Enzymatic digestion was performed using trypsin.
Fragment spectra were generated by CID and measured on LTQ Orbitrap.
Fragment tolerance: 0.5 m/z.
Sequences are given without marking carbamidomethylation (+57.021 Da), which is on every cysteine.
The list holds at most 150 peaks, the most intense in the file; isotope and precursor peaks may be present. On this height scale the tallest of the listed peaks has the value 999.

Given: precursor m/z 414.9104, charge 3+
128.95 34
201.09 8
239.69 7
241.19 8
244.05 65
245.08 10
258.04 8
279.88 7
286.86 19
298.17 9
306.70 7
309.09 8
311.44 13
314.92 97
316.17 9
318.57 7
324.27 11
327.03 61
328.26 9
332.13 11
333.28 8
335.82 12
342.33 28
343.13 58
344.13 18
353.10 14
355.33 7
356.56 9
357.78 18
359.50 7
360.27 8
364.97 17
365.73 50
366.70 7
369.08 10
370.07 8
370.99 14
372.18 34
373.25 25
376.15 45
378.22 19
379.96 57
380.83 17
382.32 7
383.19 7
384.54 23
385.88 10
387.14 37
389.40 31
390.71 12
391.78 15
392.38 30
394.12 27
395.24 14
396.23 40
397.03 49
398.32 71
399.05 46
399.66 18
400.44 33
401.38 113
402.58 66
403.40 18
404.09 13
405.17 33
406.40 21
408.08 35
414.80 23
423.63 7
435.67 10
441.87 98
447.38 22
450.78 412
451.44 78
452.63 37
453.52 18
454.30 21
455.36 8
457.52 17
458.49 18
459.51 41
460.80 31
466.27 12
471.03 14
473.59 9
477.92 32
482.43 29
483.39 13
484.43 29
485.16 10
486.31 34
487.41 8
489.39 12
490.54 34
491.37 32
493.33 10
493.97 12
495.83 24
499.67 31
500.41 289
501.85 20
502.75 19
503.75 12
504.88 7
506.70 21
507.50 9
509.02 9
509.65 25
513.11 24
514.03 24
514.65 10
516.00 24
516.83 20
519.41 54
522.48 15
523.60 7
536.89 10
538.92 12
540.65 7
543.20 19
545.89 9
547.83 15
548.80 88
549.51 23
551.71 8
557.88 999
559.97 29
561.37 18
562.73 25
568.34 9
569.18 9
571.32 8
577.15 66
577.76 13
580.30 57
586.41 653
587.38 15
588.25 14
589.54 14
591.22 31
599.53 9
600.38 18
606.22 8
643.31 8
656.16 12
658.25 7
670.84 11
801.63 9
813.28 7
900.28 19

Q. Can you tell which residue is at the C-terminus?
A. K, that is, lysine.

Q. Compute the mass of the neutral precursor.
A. The neutral mass is 1241.709 Da, from (m/z − 1.00728) × 3.

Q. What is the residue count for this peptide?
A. Length: 12 residues.

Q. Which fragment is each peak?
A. 557.88 is y10^2, 586.41 is y11^2, 450.78 is y8^2, 500.41 is y9^2, 401.38 is y7^2, 441.87 is y8-18^2, 548.80 is b11^2 or y10-18^2, 244.05 is b3, 343.13 is b4, 365.73 is y6^2

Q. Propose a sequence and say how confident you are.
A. {"AGDVVAVREKAK": "very high, 99%"}